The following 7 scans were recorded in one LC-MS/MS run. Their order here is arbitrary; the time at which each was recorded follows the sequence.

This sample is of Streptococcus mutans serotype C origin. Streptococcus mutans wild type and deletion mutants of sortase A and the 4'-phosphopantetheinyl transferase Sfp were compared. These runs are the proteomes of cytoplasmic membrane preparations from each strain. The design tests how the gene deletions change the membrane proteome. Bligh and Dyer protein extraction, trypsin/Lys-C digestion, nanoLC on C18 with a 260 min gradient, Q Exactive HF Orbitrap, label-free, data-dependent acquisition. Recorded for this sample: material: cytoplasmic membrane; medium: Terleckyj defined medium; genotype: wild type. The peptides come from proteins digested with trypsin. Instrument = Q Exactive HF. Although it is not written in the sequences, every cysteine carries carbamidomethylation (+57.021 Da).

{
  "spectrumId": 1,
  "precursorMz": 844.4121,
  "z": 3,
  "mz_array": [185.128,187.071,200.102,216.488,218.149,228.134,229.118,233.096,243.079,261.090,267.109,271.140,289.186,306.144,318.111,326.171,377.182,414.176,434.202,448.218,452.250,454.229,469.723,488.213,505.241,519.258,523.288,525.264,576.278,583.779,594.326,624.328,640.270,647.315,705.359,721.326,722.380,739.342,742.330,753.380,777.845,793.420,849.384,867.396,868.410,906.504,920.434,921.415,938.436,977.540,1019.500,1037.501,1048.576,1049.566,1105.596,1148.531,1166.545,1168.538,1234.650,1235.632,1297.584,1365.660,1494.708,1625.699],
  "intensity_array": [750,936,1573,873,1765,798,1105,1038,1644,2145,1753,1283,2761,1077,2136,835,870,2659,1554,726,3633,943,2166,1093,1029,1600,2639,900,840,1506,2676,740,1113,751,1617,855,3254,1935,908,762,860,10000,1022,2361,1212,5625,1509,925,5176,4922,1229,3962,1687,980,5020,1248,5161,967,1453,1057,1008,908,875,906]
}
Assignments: y2 (218.15), y3 (289.19), y4 (452.25), y5 (523.29), y6 (594.33), y7 (722.38), y8 (793.42), y9 (906.50), y10 (977.54), y11 (1048.58), y12 (1105.60), y13 (1234.65), y15 (1494.71), b2 (267.11), b3 (414.18), b5 (640.27), b6 (739.34), b7 (867.40), b7^2 (434.20), b8 (938.44), b8^2 (469.72), b9 (1037.50), b9^2 (519.26), b10 (1166.55), b10^2 (583.78), b11 (1297.58), b13^2 (742.33), b14^2 (777.85), y7-NH3 (705.36), b6-H2O (721.33), b7-H2O (849.38), b8-H2O (920.43), b8-NH3 (921.42), b9-H2O (1019.50), b10-H2O (1148.53), internal AI (185.13), internal EG (187.07), internal QA (200.10), internal VQ (228.13), internal EV (229.12), internal EM-CO (233.10), internal EM-H2O (243.08), internal EM (261.09), internal AQA (271.14), internal AAY (306.14), internal MEG (318.11), internal PEV (326.17), internal AAYA (377.18), internal PEVQ (454.23), internal PEVQA (525.26)
Top candidate: EHFPEVQAVEMEGAAIAQAAYAAK (confident, 99%)
Eluted at 108.6 min

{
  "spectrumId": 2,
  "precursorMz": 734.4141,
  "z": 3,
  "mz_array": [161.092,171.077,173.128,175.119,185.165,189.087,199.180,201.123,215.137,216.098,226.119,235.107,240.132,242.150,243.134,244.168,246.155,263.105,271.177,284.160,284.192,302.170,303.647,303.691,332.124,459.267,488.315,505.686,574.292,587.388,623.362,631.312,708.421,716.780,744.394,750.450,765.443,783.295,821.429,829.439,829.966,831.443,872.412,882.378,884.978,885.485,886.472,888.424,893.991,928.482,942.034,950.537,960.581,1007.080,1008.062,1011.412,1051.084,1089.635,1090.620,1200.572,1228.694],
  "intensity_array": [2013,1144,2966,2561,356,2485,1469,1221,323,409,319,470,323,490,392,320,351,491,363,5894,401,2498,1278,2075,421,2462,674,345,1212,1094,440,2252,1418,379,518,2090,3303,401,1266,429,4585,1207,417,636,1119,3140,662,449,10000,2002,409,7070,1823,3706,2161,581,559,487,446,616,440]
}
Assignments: y1 (175.12), y4 (488.32), y5 (587.39), y6 (750.45), y8 (960.58), y9 (1089.64), y10^2 (623.36), y12^2 (708.42), y13^2 (765.44), y14^2 (829.97), y15^2 (893.99), y16^2 (950.54), y17^2 (1007.08), b2 (189.09), b3 (302.17), y2-NH3 (271.18), y10-NH3 (1228.69), y15-H2O^2 (884.98), y15-NH3^2 (885.49), y16-NH3^2 (942.03), b2-H2O (171.08), b3-H2O (284.16), a2 (161.09), internal SL-CO (173.13), internal SL (201.12), internal LQ (242.15)
Top candidate: TSLLQENGIREPLYVTVLR (confident, 99%)
Eluted at 88.1 min

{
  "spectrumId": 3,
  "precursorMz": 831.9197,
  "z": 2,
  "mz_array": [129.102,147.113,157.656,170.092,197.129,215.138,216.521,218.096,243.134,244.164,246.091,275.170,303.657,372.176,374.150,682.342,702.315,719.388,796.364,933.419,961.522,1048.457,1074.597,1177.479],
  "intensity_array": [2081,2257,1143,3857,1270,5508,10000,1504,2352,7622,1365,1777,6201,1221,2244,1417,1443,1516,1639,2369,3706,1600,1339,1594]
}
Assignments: y1 (147.11), y2 (244.16), y7 (719.39), y9 (961.52), y10 (1074.60), b2 (246.09), b3 (374.15), b6 (702.32), y1-H2O (129.10), a2 (218.10)
Top candidate: NMQTNIEISSSTIPK (confident, 99%)
Another precursor seems to contribute: EIELEDHFENMGAK/2 at m/z 831.38, with b2 (243.13), y3 (275.17), b3 (372.18), y7 (796.36), y8 (933.42), y9 (1048.46)
Eluted at 58.9 min

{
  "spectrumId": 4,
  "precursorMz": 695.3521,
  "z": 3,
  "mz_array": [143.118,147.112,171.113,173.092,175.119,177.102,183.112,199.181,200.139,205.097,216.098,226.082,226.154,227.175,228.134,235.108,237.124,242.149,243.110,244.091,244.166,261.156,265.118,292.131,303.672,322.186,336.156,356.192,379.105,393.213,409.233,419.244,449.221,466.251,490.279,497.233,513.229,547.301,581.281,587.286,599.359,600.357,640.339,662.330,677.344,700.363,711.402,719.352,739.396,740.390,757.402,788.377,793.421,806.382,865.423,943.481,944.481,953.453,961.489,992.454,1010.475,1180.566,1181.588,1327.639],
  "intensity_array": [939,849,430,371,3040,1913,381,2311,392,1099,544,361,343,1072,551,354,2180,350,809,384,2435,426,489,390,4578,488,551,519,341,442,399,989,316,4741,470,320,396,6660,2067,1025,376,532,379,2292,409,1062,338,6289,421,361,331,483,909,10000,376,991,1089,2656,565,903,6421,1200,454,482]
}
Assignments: y1 (175.12), y3 (419.24), y4 (490.28), y5 (547.30), y6 (662.33), y7 (719.35), y8 (806.38), y9 (953.45), y10 (1010.48), y12 (1180.57), y13 (1327.64), b2 (227.18), b7 (757.40), b9 (961.49), y8-H2O (788.38), y10-H2O (992.45), y10-NH3^2 (497.23), b6-H2O (640.34), b7-H2O (739.40), b7-NH3 (740.39), b9-H2O (943.48), b9-NH3 (944.48), a2 (199.18), internal GL-CO (143.12), internal GL (171.11), internal FG-CO (177.10), internal FG (205.10), internal NT (216.10), internal EN-H2O (226.08), internal GLG (228.13), internal FS (235.11), internal EN (244.09), internal GFS (292.13)
Top candidate: LLENTSVFGLGFSGDGAMLR (confident, 99%)
Eluted at 112.7 min

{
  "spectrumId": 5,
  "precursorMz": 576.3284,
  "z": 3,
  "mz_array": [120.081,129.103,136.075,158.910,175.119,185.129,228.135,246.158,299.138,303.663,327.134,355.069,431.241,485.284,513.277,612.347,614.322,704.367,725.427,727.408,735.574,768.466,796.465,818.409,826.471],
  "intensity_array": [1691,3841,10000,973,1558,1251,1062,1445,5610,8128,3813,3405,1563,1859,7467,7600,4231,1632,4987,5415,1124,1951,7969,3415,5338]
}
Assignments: y3 (431.24), y6 (704.37), y7 (818.41), b4 (513.28), b5 (612.35), b6 (725.43), b7 (796.47), y1-H2O (129.10), a7 (768.47), imm. F (120.08)
Top candidate: RINEVLALNSSVHFK (probable, 90%)
Another precursor seems to contribute: YYVIEVNPR/2 at m/z 576.81, with y1 (175.12), b2 (327.13), y4 (485.28), y5 (614.32), y6 (727.41), y7 (826.47)
Eluted at 52.9 min

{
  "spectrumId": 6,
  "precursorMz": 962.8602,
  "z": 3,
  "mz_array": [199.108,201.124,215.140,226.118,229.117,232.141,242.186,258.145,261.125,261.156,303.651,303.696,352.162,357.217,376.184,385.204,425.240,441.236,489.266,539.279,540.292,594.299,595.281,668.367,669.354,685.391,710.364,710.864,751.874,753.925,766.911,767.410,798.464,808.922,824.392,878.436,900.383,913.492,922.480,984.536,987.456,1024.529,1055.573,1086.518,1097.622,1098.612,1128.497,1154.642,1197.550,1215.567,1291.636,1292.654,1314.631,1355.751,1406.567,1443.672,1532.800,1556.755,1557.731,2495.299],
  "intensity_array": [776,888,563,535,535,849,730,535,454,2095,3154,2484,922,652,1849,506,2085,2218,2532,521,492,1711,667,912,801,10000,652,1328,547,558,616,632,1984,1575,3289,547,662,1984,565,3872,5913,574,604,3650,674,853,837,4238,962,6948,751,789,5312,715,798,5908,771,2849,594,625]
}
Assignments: y2 (261.16), y3 (376.18), y4 (489.27), y6 (685.39), y7 (798.46), y8 (913.49), y9 (984.54), y10 (1097.62), y11 (1154.64), b2 (242.19), b3 (357.22), b9^2 (539.28), b13^2 (710.36), b14 (1532.80), b14^2 (766.91), y6-NH3 (668.37), y15-H2O^2 (753.93), b15-NH3^2 (808.92), internal TVG (258.15), internal DIPV (425.24), b14^2 13C (767.41)
Top candidate: LKDLGYYHSTLAGLTVGIADIPVIDNK (confident, 99%)
Another precursor seems to contribute: GNPTLEVEVYTESGAFGR/2 at m/z 963.46, with y2 (232.14), y6 (594.30), y8 (824.39), y9 (987.46), y10 (1086.52), y11 (1215.57), y12 (1314.63), y13 (1443.67), y14 (1556.76)
Eluted at 105.3 min

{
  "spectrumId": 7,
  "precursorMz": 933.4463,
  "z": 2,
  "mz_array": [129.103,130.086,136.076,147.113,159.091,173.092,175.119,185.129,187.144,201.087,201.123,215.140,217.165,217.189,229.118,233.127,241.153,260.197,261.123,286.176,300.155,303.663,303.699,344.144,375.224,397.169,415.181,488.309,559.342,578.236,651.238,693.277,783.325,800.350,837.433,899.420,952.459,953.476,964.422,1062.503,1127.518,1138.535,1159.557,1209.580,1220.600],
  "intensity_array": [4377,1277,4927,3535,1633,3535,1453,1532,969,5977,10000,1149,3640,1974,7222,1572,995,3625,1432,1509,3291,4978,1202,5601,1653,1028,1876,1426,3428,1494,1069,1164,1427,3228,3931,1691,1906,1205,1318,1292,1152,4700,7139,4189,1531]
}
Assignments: y1 (147.11), y2 (260.20), y3 (375.22), y4 (488.31), y5 (559.34), y7 (837.43), y8 (952.46), y9 (1138.54), y10 (1209.58), b2 (201.09), y1-H2O (129.10), y1-NH3 (130.09), a2 (173.09), a3 (286.18), internal DLA (300.16), internal LDD (344.14), internal DDLA (415.18), imm. Y (136.08), imm. W (159.09)
Top candidate: AELDDLAWDYDAIDIK (confident, 99%)
Eluted at 111.5 min